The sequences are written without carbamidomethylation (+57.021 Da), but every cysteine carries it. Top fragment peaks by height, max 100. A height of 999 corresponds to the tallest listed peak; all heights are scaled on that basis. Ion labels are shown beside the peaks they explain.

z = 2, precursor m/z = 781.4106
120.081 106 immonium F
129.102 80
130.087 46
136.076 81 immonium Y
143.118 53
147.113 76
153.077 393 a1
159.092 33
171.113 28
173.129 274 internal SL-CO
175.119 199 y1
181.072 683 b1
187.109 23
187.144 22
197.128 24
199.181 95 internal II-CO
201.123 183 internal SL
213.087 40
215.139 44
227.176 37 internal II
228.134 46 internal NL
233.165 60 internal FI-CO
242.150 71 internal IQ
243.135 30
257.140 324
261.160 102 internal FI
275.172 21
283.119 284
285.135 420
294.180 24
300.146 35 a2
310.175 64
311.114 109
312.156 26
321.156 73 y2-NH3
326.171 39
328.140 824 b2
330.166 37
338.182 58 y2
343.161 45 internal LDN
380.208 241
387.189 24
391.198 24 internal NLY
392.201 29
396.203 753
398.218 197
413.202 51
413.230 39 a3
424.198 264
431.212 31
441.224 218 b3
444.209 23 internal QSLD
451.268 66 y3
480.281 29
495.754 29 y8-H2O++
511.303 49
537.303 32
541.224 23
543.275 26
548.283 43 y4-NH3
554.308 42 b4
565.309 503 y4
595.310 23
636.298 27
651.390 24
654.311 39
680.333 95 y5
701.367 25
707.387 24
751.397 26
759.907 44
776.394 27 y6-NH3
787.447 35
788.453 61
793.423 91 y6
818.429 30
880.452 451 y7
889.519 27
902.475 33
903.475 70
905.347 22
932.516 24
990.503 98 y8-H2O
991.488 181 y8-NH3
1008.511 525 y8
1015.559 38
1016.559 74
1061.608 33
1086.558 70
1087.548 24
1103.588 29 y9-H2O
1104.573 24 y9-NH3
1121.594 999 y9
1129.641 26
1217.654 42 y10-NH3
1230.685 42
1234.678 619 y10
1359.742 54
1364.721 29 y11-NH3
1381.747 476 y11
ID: [+43.0058]-HFIIQSLDNLYR
Posterior probability: 99%
Molecular formula: C71H108N20O20; Explained intensity: 64%; Taxon: Homo sapiens; Order not shown by the fragments: none

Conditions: Sample organism: Homo sapiens. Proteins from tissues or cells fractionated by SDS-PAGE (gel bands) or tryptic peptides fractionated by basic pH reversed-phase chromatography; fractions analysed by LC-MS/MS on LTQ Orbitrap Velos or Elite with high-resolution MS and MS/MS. Recorded for this sample: clinical group: histologically normal; time: adult; material: monocytes; extract: basic reversed-phase peptide fractionation; method: basic reversed-phase fractionation, LTQ Orbitrap Elite; fraction: 05. Cleavage enzyme: trypsin. Fragmentation = HCD.